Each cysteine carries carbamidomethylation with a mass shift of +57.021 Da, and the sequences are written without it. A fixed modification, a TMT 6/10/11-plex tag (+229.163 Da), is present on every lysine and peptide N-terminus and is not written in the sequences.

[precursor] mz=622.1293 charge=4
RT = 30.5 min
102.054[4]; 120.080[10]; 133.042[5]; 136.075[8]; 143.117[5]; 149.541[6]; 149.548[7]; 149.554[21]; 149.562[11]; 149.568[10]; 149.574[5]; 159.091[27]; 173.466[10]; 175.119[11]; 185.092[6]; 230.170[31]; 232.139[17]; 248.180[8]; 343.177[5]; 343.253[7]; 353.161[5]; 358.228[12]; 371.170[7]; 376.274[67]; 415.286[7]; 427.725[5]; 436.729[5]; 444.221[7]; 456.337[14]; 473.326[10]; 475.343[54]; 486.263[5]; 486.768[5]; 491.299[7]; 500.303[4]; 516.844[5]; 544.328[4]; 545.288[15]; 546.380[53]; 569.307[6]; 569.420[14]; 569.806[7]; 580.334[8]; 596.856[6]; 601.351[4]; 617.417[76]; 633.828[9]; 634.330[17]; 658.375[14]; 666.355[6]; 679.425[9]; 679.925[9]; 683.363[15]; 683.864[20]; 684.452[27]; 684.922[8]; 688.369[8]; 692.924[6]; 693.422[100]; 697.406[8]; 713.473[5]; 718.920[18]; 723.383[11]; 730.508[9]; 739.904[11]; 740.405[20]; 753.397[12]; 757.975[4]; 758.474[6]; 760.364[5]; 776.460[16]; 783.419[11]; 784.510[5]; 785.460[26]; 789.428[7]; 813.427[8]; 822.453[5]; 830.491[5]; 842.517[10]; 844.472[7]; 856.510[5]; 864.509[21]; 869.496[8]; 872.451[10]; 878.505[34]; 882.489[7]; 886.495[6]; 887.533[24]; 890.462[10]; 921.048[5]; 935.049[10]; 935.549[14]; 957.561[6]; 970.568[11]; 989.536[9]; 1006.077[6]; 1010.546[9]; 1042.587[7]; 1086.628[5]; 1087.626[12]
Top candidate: LLIDTGEGKPSWIAAVK
Probability correct: 99%
Formula: C107[13C]12H196N23[15N]3O30; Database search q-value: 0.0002; Order not fixed by the main ion series: T5-G6, G8-K9, P10-S11
Labelled peaks: {"376.274": "y1", "475.343": "y2", "546.380": "y3", "617.417": "y4", "730.508": "y5", "757.975": "y10++", "601.351": "y13+++", "343.253": "b1", "456.337": "b2", "569.420": "b3", "684.452": "b4", "842.517": "b6", "693.422": "b9++", "785.460": "b11++", "878.505": "b12++", "935.049": "b13++", "970.568": "b14++", "1006.077": "b15++", "713.473": "y5-NH3", "776.460": "b11-H2O++", "869.496": "b12-H2O++", "185.092": "int(PS)", "353.161": "int(PSW-H2O)", "371.170": "int(PSW)", "415.286": "int(GK)", "544.328": "int(EGK)", "102.054": "immonium E", "159.091": "immonium W", "230.170": "cleaved tag", "758.474": "y10++ M+1", "935.549": "b13++ M+1"}

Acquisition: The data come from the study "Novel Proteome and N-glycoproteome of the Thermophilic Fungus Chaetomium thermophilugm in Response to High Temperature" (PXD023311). The sample material stems from Thermochaetoides thermophila. The peptides result from digestion with trypsin. Spectra were recorded on Q Exactive Plus using HCD fragmentation.